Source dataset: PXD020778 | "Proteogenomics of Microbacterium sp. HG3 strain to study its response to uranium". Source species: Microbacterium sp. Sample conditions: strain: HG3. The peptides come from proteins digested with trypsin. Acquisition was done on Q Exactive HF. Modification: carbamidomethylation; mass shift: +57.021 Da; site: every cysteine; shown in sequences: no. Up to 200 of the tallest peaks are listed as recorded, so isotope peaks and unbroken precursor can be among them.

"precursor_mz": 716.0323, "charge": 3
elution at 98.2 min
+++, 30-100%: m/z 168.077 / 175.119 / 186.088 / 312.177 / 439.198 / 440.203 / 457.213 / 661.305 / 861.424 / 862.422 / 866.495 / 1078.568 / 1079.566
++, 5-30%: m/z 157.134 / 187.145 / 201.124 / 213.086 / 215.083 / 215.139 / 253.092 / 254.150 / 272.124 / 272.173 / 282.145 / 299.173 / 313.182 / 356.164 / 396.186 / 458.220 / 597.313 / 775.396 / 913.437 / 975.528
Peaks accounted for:
  597.313 y5
  866.495 y8 +LGV
  1078.568 y10 +PD
  186.088 b2 +QG
  299.173 b3 +I
  775.396 b15(2+)
  168.077 b2-H2O
  282.145 b3-NH3
  396.186 b4-H2O
  913.437 b9-H2O
  272.124 int DGV
  1079.566 y10 M+1
Likeliest peptide: QGIDGVFVDHPDLGVAFFRG
Est. probability: 90%
Not ruled out: none
Chemical formula: C99H144N26O28; Calculated monoisotopic mass: 2145.0643 Da; Explained intensity: 41%; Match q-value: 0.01; Measured neutral mass: 2145.075 Da